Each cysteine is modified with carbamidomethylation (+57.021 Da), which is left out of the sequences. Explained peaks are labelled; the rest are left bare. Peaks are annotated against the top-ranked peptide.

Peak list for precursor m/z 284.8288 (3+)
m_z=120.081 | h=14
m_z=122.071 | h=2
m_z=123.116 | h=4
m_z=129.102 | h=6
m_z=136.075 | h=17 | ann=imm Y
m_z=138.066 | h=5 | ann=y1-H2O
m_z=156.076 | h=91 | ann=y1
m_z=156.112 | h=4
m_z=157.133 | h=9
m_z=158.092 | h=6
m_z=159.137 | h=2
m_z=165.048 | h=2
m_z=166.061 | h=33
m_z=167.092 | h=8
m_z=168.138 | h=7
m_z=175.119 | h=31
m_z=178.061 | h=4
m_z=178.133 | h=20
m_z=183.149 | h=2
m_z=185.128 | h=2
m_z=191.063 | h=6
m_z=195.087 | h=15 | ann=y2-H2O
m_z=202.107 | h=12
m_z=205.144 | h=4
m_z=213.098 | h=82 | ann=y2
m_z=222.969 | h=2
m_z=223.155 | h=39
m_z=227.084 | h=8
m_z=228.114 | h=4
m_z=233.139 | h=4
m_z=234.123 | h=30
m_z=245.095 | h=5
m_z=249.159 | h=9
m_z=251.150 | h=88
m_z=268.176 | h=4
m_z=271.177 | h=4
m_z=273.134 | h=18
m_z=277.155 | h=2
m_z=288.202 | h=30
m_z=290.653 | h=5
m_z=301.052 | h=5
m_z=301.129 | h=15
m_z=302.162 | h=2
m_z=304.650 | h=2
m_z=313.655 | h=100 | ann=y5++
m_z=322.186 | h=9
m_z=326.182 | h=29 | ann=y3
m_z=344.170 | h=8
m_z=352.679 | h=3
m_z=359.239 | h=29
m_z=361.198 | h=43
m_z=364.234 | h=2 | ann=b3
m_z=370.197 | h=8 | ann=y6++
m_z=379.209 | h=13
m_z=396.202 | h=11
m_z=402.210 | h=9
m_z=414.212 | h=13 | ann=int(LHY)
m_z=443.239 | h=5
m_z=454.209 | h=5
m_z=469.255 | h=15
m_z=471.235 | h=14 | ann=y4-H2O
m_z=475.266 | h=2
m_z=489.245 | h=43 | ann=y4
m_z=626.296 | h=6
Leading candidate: LLHYLGH, near certain
Mods: none
Monoisotopic mass: 851.4654 Da
Precursor error: -0.9 ppm
Cleavages seen: 6 of 6
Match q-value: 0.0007
From protein: Pyruvate carboxylase, mitochondrial (PC, P11498)
Termini: one end was not made by the enzyme
Residues the ladder does not order: none

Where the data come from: The sample derives from Homo sapiens. Experimental condition: strain: Flp-In 293 T-REx; material: cells; genotype: BirA*-GR3KR SUMOylation-deficient glucocorticoid receptor (K277,293,703R), tetracycline-inducible; treatment: dexamethasone; time: 6 h; extract: Strep-Tactin biotin pull-down. Proteins were proteolysed with trypsin. Tandem mass spectra were obtained on LTQ Orbitrap Elite by means of HCD fragmentation.